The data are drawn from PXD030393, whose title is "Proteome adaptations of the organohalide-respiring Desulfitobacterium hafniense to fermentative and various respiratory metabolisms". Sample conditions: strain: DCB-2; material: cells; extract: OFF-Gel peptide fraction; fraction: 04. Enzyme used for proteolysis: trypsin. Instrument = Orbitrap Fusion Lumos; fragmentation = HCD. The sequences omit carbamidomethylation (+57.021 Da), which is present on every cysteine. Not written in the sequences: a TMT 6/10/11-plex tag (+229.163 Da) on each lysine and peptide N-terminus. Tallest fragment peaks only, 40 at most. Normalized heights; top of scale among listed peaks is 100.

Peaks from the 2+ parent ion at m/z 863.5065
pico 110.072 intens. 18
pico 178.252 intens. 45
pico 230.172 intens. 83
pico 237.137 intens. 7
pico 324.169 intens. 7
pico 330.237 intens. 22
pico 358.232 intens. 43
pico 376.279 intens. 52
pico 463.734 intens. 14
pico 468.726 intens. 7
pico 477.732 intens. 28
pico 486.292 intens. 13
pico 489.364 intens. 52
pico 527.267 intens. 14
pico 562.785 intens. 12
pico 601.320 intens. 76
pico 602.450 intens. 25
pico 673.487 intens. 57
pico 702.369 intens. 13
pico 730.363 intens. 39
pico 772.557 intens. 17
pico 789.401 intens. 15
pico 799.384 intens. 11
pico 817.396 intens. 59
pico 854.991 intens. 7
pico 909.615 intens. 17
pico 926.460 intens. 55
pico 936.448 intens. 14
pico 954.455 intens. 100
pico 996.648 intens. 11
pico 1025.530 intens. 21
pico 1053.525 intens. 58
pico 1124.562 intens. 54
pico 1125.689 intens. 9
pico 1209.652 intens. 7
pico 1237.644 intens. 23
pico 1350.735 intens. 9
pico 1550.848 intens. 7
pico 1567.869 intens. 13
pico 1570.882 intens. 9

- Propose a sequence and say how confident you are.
  #1 QQDESHVAILK, 0.99

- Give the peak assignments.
  b6	954.455
cleaved tag	230.172
b3	601.320
b5	817.396
b7	1053.525
y4	673.487
a6	926.460
b8	1124.562
y2	489.364
y1	376.279
b1	358.232
b4	730.363
b6++	477.732
y3	602.450
b9	1237.644
a1	330.237
a7	1025.530
immonium H	110.072
y6	909.615
y5	772.557
a5	789.401
b6-H2O	936.448
b7++	527.267
b2	486.292
a4	702.369
b8++	562.785
y7	996.648
b5-H2O	799.384
b10	1350.735
y8	1125.689
parent-NH3++	854.991
b6-H2O++	468.726
HV internal	237.137
a9	1209.652
SHV internal	324.169